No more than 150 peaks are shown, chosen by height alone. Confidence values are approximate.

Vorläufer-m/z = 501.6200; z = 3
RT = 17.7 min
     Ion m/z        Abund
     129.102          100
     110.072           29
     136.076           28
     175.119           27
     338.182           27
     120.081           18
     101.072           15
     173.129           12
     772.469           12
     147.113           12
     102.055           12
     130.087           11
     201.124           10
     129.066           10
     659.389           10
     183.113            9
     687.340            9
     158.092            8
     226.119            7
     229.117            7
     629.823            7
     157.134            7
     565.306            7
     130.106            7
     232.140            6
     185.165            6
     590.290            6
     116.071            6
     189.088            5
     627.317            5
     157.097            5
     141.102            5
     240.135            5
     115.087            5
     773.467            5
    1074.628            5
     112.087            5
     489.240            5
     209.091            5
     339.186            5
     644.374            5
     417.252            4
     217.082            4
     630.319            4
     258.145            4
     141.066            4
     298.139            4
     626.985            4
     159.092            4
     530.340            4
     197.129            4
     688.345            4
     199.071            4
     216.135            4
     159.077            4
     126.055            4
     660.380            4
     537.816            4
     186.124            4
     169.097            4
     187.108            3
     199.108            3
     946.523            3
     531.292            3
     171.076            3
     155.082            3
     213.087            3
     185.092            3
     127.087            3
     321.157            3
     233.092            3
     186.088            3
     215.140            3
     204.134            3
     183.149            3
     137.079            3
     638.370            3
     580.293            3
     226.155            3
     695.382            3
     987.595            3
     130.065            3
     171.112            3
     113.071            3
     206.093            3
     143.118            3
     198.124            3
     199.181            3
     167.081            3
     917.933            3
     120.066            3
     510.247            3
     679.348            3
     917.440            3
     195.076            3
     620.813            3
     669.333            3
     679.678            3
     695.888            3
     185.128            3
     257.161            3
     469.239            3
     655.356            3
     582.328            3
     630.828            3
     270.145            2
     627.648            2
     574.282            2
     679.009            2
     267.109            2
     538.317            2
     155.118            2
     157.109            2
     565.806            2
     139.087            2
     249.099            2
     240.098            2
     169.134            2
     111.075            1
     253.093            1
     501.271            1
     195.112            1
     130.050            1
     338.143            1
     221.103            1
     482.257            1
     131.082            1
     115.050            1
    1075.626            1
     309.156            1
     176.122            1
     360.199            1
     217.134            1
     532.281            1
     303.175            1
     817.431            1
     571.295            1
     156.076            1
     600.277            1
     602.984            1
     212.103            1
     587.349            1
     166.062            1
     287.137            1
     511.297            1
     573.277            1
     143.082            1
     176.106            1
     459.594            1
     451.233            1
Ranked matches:
1. LDTVSSKIELNRK, 90%
Molecular formula: C64H115N19O22 | Explained intensity: 28% | Bond coverage: 10 of 12 | Source protein: DNA repair protein RAD50 (RAD50, Q92878) | Residues: 839-851 | Measured neutral mass: 1501.838 Da
Fragment matches: 147.113 y1+, 417.252 y3+, 530.340 y4+, 659.389 y5+, 772.469 y6+, 987.595 y8+, 1074.628 y9+, 537.816 y9++, 587.349 y10++, 695.382 y12++, 229.117 b2+, 129.102 y1-H2O+, 130.087 y1-NH3+, 257.161 y4-NH3++, 201.124 a2+, 102.055 E immonium, 112.087 R-NH3 immonium, 538.317 y9++ M+1, 695.888 y12++ M+1, 773.467 y6+ M+1, 1075.626 y9+ M+1

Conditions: In terms of species, the sample is from Homo sapiens. Sample details: material: fibroblast cells; treatment: interleukin 1-beta; extract: nuclear protein fraction; method: data-dependent LC-MS/MS, Q Exactive, label-free. For digestion, trypsin was used. Fragmentation | HCD.